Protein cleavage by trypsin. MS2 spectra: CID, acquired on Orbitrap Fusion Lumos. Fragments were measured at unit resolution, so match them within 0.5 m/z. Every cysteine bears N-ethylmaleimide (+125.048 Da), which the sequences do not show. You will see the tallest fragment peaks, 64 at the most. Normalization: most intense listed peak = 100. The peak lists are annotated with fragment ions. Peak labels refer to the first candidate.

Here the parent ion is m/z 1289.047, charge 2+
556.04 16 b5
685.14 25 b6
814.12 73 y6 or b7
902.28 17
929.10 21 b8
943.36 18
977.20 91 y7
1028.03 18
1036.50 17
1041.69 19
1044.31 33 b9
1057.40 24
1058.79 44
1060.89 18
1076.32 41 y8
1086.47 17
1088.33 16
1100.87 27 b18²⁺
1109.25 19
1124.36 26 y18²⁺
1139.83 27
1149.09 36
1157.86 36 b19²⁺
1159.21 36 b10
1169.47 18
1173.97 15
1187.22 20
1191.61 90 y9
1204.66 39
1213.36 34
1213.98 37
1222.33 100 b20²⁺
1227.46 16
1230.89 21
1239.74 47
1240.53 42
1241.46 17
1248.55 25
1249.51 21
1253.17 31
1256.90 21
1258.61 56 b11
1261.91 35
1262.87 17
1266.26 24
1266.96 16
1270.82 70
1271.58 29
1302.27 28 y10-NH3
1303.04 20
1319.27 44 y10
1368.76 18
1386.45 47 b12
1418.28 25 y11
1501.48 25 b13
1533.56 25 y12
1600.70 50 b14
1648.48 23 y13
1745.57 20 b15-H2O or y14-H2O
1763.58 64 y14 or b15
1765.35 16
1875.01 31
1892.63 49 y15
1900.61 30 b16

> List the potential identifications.
1) TLDLLEEDDDVQDVYHNWNED 99%

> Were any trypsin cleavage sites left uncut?
There are none.